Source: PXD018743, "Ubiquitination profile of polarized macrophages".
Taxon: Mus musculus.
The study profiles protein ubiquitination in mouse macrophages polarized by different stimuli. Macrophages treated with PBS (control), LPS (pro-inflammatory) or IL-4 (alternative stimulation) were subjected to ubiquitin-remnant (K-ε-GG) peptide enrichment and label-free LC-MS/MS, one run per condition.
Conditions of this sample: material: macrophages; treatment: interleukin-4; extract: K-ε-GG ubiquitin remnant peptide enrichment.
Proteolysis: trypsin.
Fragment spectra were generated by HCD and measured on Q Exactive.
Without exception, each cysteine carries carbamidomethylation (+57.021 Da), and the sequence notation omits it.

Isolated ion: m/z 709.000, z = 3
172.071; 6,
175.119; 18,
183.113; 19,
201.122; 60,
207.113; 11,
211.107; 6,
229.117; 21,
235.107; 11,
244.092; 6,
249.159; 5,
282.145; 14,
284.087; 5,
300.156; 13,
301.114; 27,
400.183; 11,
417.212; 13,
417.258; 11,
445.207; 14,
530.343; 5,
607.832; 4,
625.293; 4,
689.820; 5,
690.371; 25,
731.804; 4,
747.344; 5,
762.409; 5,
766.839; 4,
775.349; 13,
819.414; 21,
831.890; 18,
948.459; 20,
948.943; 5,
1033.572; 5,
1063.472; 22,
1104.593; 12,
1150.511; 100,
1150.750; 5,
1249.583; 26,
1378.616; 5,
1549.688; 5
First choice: EVAYLGNEVSDEECLK(+114.04)R [very strong, 99%]
Elemental formula: C88H141N25O34S | Calculated monoisotopic mass: 2123.9793 Da | Stretches of unproven order: E1-V2, G6-N7
Peaks accounted for: 175.119 y(1), 417.258 y(2), 530.343 y(3), 690.371 y(4), 819.414 y(5), 948.459 y(6), 1063.472 y(7), 1150.511 y(8), 1249.583 y(9), 625.293 y(9)^2, 1378.616 y(10), 689.820 y(10)^2, 1549.688 y(12), 775.349 y(12)^2, 831.890 y(13)^2, 948.943 y(15)^2, 229.117 b(2), 300.156 b(3), 766.839 y(12)-NH3^2, 211.107 b(2)-H2O, 282.145 b(3)-H2O, 445.207 b(4)-H2O, 201.122 a(2), 172.071 int. GN, 207.113 int. AY-CO, 235.107 int. AY, 244.092 int. NE, 301.114 int. GNE, 400.183 int. GNEV